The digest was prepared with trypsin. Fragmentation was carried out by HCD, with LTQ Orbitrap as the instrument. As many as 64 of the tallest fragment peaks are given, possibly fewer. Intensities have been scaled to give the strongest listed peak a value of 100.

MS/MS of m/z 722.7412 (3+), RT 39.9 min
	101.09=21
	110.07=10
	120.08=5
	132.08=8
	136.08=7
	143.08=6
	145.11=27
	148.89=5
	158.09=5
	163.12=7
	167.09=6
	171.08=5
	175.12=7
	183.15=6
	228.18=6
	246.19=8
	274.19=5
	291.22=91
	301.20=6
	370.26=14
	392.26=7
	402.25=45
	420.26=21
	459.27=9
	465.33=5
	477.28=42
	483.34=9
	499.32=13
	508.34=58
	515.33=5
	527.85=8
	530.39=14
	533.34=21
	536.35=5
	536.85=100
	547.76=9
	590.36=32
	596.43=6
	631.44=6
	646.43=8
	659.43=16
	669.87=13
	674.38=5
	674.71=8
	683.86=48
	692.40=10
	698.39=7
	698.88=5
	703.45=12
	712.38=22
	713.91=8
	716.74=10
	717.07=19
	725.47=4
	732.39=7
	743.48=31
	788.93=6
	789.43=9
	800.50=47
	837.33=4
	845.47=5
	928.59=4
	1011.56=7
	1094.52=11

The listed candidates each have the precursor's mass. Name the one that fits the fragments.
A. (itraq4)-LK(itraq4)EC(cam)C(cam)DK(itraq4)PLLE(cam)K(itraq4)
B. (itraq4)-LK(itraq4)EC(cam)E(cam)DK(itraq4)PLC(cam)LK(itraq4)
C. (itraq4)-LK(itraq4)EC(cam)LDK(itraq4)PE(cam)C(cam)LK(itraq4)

Chosen: A ((itraq4)-LK(itraq4)EC(cam)C(cam)DK(itraq4)PLLE(cam)K(itraq4)). b and y ions matched to peaks: 15 for A, 4 for B and 4 for C.

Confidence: fairly confident
Fragment assignments:
- 145.11: tag ion
- 274.19: y1-NH3
- 291.22: y1
- 370.26: internal K(itraq4)P
- 402.25: internal K(itraq4)E
- 459.27: y2-H2O
- 477.28: y2
- 483.34: internal K(itraq4)PL
- 527.85: y6-H2O^2
- 530.39: b2
- 536.85: y6^2
- 547.76: b6^2
- 590.36: y3
- 596.43: internal K(itraq4)PLL
- 631.44: a3
- 659.43: b3
- 674.38: y8^2
- 683.86: b7^2
- 703.45: y4
- 716.74: prec-H2O^3
- 717.07: prec-NH3^3
- 732.39: b8^2
- 788.93: b9^2
- 789.43: b9^2+i
- 800.50: y5
- 845.47: b10^2
- 1094.52: b6